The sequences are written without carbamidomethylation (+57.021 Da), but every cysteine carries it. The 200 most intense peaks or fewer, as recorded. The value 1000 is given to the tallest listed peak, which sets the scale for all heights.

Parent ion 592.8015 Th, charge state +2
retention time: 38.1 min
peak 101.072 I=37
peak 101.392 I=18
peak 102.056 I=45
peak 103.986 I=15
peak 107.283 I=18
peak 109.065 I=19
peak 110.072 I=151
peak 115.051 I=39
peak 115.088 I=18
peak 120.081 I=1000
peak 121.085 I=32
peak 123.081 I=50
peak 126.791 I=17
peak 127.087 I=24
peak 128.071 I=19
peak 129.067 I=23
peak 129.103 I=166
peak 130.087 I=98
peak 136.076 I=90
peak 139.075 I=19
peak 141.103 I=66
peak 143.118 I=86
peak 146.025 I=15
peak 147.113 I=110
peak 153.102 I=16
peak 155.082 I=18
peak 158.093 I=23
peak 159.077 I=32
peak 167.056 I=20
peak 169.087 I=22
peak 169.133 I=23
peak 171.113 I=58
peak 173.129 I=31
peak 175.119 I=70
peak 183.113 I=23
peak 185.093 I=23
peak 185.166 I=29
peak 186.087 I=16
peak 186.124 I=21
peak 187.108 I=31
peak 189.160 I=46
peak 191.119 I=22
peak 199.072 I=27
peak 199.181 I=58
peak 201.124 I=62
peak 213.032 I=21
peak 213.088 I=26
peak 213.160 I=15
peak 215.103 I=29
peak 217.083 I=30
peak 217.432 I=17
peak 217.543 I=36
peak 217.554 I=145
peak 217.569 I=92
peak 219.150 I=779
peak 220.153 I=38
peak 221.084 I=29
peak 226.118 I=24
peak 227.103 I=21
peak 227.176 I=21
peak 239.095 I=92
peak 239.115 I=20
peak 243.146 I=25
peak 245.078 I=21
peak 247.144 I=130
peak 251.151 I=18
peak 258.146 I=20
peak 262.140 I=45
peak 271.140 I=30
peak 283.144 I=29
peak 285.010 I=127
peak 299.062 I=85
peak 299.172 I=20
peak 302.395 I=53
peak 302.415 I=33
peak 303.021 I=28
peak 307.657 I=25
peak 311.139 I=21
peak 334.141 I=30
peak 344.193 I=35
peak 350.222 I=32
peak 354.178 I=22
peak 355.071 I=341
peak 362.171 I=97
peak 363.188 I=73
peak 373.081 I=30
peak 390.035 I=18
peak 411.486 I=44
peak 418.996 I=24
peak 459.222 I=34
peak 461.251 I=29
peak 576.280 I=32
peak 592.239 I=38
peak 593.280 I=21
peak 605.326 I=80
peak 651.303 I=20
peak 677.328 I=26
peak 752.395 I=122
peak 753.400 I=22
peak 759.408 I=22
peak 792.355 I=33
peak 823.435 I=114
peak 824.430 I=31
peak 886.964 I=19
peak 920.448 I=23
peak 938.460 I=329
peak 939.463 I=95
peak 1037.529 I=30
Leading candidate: FVDAFK[+114.0429]TDK, 99%
Theoretical neutral mass: 1183.5873 Da | Mass error: +0.9 ppm | Share of listed intensity explained: 53% | Bond coverage: 8 of 8
Annotated peaks:
imm F 120.081
imm F 13C 121.085
y1-H2O 129.103
y1-NH3 130.087
y1 147.113
int VD-CO 187.108
int TD-H2O 199.072
int VD 215.103
int TD 217.083
a2 219.150
a2 13C 220.153
b2 247.144
y2 262.140
int DAF 334.141
int K[+114.0429]T 344.193
b3 362.171
y3 363.188
int K[+114.0429]TD 459.222
int AFK[+114.0429] 461.251
int DAFK[+114.0429] 576.280
y4 605.326
y5 752.395
y5 13C 753.400
y6 823.435
y7-H2O 920.448
y7 938.460
y7 13C 939.463
y8 1037.529

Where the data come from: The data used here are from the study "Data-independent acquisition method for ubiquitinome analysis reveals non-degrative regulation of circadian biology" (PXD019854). The biological source of the sample is Homo sapiens. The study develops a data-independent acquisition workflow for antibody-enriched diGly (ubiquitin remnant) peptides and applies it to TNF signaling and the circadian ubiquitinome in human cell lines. Sample details: strain: U2OS; material: cells; treatment: MG132 (proteasome inhibitor); dose: 10 µM; time: 4 h; medium: DMEM with 10% fetal bovine serum; extract: diGly (K-ε-GG) antibody enrichment; fraction: pool P1. Digest: trypsin. Measured on Q Exactive (HCD).